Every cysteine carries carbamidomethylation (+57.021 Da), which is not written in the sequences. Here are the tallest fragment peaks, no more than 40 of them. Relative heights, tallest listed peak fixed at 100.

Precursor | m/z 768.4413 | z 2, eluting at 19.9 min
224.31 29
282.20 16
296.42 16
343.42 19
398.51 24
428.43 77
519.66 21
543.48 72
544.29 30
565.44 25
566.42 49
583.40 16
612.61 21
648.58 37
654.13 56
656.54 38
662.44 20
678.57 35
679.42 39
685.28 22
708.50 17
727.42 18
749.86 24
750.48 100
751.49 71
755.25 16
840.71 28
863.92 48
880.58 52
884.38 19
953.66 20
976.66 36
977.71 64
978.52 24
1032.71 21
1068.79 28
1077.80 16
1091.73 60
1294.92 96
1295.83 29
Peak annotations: 428.43 = y4, 543.48 = y5 +D, 656.54 = y6 +I, 840.71 = y8 +AL, 953.66 = y9 +I, 1068.79 = y10 +D, 1294.92 = y12 +PE, 583.40 = b5, 880.58 = b8 +IAL, 224.31 = b2-H2O, 565.44 = b5-H2O, 566.42 = b5-NH3, 678.57 = b6-H2O, 679.42 = b6-NH3, 750.48 = b7-NH3, 976.66 = b9-NH3, 1091.73 = b10-NH3, 544.29 = y5 M+1, 1295.83 = y12 M+1
Best candidate: QLPEDIALIDPLAK
Conf.: firm
Modified residues: none | Elemental formula: C70H118N16O22 | Error: +4.8 ppm | Matched intensity: 59% | Cleavages seen: 7 of 13 | Observed mass: 1534.868 Da | Order not shown by the fragments: Q1-L2, P3-E4, A7-L8, P11-K14

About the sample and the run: Source organism: Bombyx mori. The study looks for proteins that co-immunoprecipitate with the PIWI protein Ago3 in silkworm BmN4 cells, to find a Vasa-like helicase acting in piRNA ping-pong amplification. Lysates prepared with or without 1 mM EDTA were immunoprecipitated with anti-Ago3 antibody and the bound proteins were identified by mass spectrometry. Sample details: strain: BmN4; material: cell lysate; extract: anti-Ago3 immunoprecipitate. Proteins were proteolysed with trypsin. Setup: LTQ Orbitrap Velos, CID. Fragment m/z values are accurate only to about 0.5.